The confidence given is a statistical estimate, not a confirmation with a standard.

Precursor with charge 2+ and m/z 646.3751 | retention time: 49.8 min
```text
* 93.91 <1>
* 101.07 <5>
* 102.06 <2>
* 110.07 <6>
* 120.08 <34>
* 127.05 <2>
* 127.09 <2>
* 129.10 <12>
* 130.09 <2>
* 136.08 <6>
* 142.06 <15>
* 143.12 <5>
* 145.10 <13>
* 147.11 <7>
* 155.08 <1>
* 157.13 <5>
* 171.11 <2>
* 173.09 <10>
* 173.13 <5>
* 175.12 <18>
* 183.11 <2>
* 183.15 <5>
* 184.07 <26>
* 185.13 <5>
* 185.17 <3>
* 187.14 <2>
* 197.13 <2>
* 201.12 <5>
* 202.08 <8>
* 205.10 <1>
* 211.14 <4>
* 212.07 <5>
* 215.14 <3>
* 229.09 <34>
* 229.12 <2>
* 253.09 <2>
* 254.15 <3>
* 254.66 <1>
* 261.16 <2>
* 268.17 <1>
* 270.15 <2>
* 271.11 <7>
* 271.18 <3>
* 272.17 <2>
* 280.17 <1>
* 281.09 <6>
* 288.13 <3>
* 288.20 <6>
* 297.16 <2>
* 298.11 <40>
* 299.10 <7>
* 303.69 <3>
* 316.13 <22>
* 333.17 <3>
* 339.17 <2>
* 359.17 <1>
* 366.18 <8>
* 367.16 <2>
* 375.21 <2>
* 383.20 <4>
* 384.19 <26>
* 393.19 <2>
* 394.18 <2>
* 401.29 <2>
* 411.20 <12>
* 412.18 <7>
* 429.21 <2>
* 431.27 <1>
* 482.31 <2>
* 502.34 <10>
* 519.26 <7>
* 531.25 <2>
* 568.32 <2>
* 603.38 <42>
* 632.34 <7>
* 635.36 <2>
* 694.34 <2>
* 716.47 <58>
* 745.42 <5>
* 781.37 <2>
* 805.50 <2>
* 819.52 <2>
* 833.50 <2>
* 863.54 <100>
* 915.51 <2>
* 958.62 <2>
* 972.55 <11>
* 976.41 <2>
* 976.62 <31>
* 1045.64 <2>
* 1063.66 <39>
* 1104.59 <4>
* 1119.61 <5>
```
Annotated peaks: 175.12 y1, 288.20 y2, 401.29 y3, 502.34 y4, 603.38 y5, 716.47 y6, 863.54 y7, 976.62 y8, 1063.66 y9, 229.09 b2, 316.13 b3, 429.21 b4, 271.18 y2-17, 958.62 y8-18, 1045.64 y9-18, 212.07 b2-17, 298.11 b3-18, 299.10 b3-17, 411.20 b4-18, 412.18 b4-17, 288.13 a3, 173.13 int SL-28, 183.11 int SL-18, 184.07 int NS-18, 187.14 int LT-28, 197.13 int LT-18, 201.12 int SL, 202.08 int NS, 215.14 int LT, 261.16 int LF, 120.08 imm. F
Putative peptide: [Carbamidomethyl]-GNSLFLTTLLR
Match confidence: tentative, 55%
Competing matches: other (tentative, 45%)

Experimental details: Taxonomy: Burkholderia sp. H5.7(2011). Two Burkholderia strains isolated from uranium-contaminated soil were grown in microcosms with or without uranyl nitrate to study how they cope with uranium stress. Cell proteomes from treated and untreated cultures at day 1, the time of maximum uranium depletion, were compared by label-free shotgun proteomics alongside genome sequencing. The sample: strain: SRS-46; genome: SAMN08567954; material: cells; treatment: untreated (no uranium); dose: 0 µM uranium; time: 1 day; medium: 4 M medium with 0.04% yeast extract. Proteins were cut into peptides with trypsin. Which instrument? Q Exactive.